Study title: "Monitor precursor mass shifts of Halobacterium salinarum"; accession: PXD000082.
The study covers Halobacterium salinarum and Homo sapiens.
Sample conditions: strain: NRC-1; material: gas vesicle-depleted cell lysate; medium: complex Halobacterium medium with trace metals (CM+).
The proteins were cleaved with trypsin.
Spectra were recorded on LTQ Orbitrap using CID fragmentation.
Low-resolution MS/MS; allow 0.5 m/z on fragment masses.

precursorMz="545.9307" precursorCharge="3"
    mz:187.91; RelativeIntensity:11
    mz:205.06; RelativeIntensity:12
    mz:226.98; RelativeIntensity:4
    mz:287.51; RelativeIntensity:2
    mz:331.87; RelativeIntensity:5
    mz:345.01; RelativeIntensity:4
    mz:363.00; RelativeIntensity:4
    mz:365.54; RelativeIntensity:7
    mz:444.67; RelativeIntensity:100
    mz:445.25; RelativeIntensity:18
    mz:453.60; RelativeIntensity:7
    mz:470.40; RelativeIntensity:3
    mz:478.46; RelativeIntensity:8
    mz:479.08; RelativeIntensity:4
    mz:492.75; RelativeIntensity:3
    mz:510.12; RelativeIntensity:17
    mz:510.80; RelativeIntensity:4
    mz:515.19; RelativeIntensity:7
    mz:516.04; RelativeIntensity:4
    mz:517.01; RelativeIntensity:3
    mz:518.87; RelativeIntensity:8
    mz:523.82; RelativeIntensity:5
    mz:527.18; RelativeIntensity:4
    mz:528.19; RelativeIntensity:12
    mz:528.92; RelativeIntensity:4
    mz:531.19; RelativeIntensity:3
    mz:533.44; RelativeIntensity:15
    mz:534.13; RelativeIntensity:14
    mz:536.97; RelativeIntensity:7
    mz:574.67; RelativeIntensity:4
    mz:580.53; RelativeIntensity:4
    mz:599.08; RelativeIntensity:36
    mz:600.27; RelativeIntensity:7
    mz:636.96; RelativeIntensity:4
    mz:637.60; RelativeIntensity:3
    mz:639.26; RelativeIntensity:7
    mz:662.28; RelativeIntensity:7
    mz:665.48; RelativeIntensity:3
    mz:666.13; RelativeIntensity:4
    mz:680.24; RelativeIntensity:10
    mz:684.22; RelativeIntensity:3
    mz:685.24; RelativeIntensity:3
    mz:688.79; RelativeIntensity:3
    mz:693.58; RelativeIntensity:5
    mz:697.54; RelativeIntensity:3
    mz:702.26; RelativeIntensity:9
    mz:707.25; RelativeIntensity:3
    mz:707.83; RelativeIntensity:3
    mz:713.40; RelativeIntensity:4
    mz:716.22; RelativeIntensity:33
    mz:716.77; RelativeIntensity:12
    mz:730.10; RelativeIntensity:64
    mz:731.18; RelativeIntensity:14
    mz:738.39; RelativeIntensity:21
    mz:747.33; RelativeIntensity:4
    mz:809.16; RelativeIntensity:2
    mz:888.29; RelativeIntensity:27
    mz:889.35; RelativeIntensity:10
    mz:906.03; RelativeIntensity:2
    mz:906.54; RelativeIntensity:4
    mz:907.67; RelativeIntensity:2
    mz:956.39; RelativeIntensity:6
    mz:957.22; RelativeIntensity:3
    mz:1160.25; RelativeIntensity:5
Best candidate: AAVVEEMPEFGLGTW, 0.99
Modifications: none
Calculated mass: 1634.7650 Da
Error: +3.2 ppm
Observed mass: 1634.770 Da
Order not fixed by the main ion series: A1-E6, P8-E9, G11-L12, G13-T14
Ions assigned: 730.10 b7; 599.08 b6; 716.22 b14 2+; 888.29 y8-H2O; 738.39 y13-H2O 2+; 533.44 y5; 731.18 b7 13C; 205.06 y1; 680.24 y6; 889.35 y8-H2O 13C; 662.28 y6-H2O; 600.27 b6 13C; 515.19 y5-H2O; 956.39 b9; 363.00 y3; 345.01 y3-H2O; 906.54 y8; 957.22 b9 13C; 907.67 y8 13C